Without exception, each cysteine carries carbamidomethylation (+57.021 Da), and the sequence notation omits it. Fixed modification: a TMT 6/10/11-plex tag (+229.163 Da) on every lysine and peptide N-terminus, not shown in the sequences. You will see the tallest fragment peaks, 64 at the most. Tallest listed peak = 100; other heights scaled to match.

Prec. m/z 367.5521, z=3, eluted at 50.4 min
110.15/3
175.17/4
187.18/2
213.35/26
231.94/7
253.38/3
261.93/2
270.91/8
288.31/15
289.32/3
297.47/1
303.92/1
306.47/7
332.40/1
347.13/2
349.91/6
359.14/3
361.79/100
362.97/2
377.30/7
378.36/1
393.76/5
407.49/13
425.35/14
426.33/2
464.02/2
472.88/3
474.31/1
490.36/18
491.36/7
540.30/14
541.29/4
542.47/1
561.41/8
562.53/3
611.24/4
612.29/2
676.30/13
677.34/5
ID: FIADHIR [0.99]
Formula: C48[13C]4H82N13[15N]O12 | Calculated monoisotopic mass: 1099.6341 Da | Mass error: +0.3 ppm | Explained intensity: 87% | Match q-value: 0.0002 | Neutral mass: 1099.634 Da | Termini: one end was not made by the enzyme
Matched peaks:
  361.79 precursor-H2O^3
  213.35 y3^2
  490.36 b2
  288.31 y2
  425.35 y3
  540.30 y4
  676.30 b4
  407.49 b5^2
  270.91 y4^2
  561.41 b3
  377.30 b1
  491.36 b2+i
  306.47 y5^2
  677.34 b4+i
  175.17 y1
  541.29 y4+i
  611.24 y5
  562.53 b3+i
  110.15 Imm-H
  426.33 y3+i
  464.02 b6^2
  612.29 y5+i
  378.36 b1+i

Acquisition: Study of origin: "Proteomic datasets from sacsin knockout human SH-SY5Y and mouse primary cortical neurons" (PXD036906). Species: Mus musculus. Proteolysis was carried out with trypsin. Fragmentation type: CID. The fragment scans are low resolution (about ±0.5 m/z).